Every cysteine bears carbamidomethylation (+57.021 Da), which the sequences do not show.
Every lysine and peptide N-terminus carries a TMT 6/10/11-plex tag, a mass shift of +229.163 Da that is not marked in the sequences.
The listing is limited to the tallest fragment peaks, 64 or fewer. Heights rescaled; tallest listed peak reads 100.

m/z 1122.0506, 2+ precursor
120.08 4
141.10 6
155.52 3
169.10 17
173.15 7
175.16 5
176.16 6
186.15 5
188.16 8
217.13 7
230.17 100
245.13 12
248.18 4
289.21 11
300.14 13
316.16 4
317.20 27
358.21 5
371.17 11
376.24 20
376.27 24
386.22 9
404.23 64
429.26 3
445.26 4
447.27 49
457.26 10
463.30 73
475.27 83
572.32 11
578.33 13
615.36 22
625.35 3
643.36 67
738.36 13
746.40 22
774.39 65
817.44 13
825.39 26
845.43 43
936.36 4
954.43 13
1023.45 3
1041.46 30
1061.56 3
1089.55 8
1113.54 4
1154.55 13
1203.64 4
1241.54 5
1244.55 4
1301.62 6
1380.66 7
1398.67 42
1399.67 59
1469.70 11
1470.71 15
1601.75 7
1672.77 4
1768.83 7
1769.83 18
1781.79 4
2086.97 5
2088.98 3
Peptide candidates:
1. SSAPAMAPFLSESCDSK - 0.99
Elemental formula: C90[13C]8H157N21[15N]2O32S2
Error: -6.6 ppm
Matched intensity: 91%
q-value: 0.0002
Neutral mass: 2242.087 Da
Order taken from the database: none
Fragment annotation:
| m/z | ion |
|---|---|
| 120.08 | imm. F |
| 141.10 | internal AP-CO |
| 169.10 | internal AP |
| 217.13 | internal PF-CO |
| 230.17 | cleaved tag |
| 245.13 | internal PF |
| 289.21 | a1 |
| 300.14 | internal PAM |
| 316.16 | internal APF |
| 317.20 | b1 |
| 358.21 | internal PFL |
| 371.17 | internal APAM |
| 376.24 | a2 |
| 376.27 | y1 |
| 386.22 | b2-H2O |
| 404.23 | b2 |
| 447.27 | a3 |
| 457.26 | b3-H2O |
| 463.30 | y2 |
| 475.27 | b3 |
| 572.32 | b4 |
| 578.33 | y3 |
| 615.36 | a5 |
| 625.35 | b5-H2O |
| 643.36 | b5 |
| 738.36 | y4 |
| 746.40 | a6 |
| 774.39 | b6 |
| 817.44 | a7 |
| 825.39 | y5 |
| 845.43 | b7 |
| 954.43 | y6 |
| 1023.45 | y7-H2O |
| 1041.46 | y7 |
| 1061.56 | a9 |
| 1089.55 | b9 |
| 1113.54 | precursor-NH3++ |
| 1154.55 | y8 |
| 1301.62 | y9 |
| 1380.66 | y10-H2O |
| 1398.67 | y10 |
| 1399.67 | y10 isotope |
| 1469.70 | y11 |
| 1470.71 | y11 isotope |
| 1768.83 | y14 |

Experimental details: The peptides come from proteins digested with trypsin. Fragmented using HCD.